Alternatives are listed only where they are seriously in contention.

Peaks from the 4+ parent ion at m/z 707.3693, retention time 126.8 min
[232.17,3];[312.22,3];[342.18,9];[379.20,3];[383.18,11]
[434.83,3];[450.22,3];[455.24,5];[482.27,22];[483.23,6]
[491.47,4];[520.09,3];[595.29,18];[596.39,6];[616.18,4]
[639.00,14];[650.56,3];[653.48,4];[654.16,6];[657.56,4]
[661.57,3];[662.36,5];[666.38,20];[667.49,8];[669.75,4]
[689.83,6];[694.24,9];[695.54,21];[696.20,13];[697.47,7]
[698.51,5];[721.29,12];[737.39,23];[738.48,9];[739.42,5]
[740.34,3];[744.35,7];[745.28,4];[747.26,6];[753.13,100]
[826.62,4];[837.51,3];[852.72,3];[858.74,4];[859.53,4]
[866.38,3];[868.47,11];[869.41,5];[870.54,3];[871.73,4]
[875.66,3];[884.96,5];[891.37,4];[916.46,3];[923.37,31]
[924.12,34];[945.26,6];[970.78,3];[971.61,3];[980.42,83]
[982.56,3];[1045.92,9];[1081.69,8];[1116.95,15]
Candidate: (tmt)-EC(cam)LDK(tmt)GDEVPDELMAALVAHR
Certainty: 0.99
Other contenders: none
Mods: a TMT 6/10/11-plex tag on the N-terminus, carbamidomethylation on C2 and a TMT 6/10/11-plex tag on K5; Chemical formula: C115[13C]8H202N30[15N]2O39S2; Precursor error: +0.8 ppm; Explained intensity: 62%; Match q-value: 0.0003; Source protein: Sperm flagellar protein 2 (PAPYR_6105, A0ABQ8UKY8); Organism: Paratrimastix pyriformis; Stretches of unproven order: E1-D4, K5-D7, E8-V9, P10-E12, H20-R21
Fragment matches: 753.13 -> b9++, 980.42 -> b13++, 923.37 -> b12++, 737.39 -> y7+, 482.27 -> y4+, 666.38 -> y6+, 595.29 -> y5+, 1116.95 -> b16++, 639.00 -> b7++, 868.47 -> y8+, 383.18 -> y3+, 1045.92 -> b14++, 738.48 -> y7+ M+1, 694.24 -> y17+++ or b8-H2O++, 667.49 -> y6+ M+1, 747.26 -> b4+, 483.23 -> y4+ M+1, 596.39 -> y5+ M+1, 869.41 -> y8+ M+1, 312.22 -> y2+

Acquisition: The sample material stems from Paratrimastix pyriformis. Experimental condition: material: cells; tmt channels: differential centrifugation subcellular fractions (LOPIT). The protease used was trypsin. Instrument: Orbitrap Fusion, CID. Fragment tolerance: 0.5 m/z.